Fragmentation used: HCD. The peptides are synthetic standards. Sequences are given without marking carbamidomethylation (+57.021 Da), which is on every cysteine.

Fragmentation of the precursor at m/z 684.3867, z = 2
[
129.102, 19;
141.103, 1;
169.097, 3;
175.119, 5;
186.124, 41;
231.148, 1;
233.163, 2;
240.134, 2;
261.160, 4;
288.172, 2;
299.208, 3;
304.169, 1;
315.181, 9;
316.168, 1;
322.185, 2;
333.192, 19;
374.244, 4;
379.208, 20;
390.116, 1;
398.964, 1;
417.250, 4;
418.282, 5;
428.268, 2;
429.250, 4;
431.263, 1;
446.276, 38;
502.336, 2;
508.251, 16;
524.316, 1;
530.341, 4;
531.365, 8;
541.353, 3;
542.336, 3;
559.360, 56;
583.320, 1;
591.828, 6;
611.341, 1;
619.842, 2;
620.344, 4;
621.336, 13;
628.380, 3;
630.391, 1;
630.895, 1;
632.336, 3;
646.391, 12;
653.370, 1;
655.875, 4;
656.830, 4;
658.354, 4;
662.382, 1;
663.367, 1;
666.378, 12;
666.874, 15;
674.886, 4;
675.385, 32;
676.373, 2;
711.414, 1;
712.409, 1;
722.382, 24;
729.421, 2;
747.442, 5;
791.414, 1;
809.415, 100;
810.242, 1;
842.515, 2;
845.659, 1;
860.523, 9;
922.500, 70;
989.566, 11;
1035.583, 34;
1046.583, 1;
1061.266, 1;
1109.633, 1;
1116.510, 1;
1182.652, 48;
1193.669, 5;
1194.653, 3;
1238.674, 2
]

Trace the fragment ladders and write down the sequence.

The precursor appears at m/z 684.3867 with charge 2+; its neutral mass is 1366.759 Da.

The y ions, taken from the C-terminus, build up from water plus a proton (19.018):
y1 175.119: +156.101 = R
y2 322.185: +147.066 = F
y3 379.208: +57.023 = G
y4 508.251: +129.043 = E
y5 621.336: +113.085 = L/I
y6 722.382: +101.046 = T
y7 809.415: +87.033 = S
y8 922.500: +113.085 = L/I
y9 1035.583: +113.083 = L/I
y10 1182.652: +147.069 = F
Taking the last y ion from MH+ leaves 185.11 = a gap that could be G + K

Take a proton (1.007) as the start and read the b series from the N-terminus:
b2 186.124: +185.117 = a gap that could be G + K
b3 333.192: +147.068 = F
b4 446.276: +113.084 = L/I
b5 559.360: +113.084 = L/I
b6 646.391: +87.031 = S
b7 747.442: +101.051 = T
b8 860.523: +113.081 = L/I
b9 989.566: +129.043 = E
b10 1046.583: +57.017 = G
Gap between the last b ion and the whole peptide (MH+, less water): 303.17 = a gap that could be F + R

These singly charged ions give only part of the sequence: {185.117}FLLSTLEGFR. Any L could be I.

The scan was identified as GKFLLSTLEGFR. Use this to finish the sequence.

GK weighs 185.116, for the gap of 185.117.
Total: 1366.761 Da calculated, 1366.759 Da from the precursor.

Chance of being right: 0.99
Marked peaks:
- 175.119: y1
- 322.185: y2
- 379.208: y3
- 508.251: y4
- 621.336: y5
- 722.382: y6
- 809.415: y7
- 922.500: y8
- 1035.583: y9
- 1182.652: y10
- 591.828: y10++
- 655.875: y11++
- 186.124: b2
- 333.192: b3
- 446.276: b4
- 559.360: b5
- 646.391: b6
- 747.442: b7
- 860.523: b8
- 989.566: b9
- 1046.583: b10
- 583.320: y10-NH3++
- 169.097: b2-NH3
- 315.181: b3-H2O
- 316.168: b3-NH3
- 428.268: b4-H2O
- 429.250: b4-NH3
- 541.353: b5-H2O
- 542.336: b5-NH3
- 628.380: b6-H2O
- 842.515: b8-H2O
- 418.282: a4
- 531.365: a5
- 675.385: precursor-H2O++
- 233.163: int(FL-CO)
- 261.160: int(FL)
- 374.244: int(FLL)
- 502.336: int(KFLL)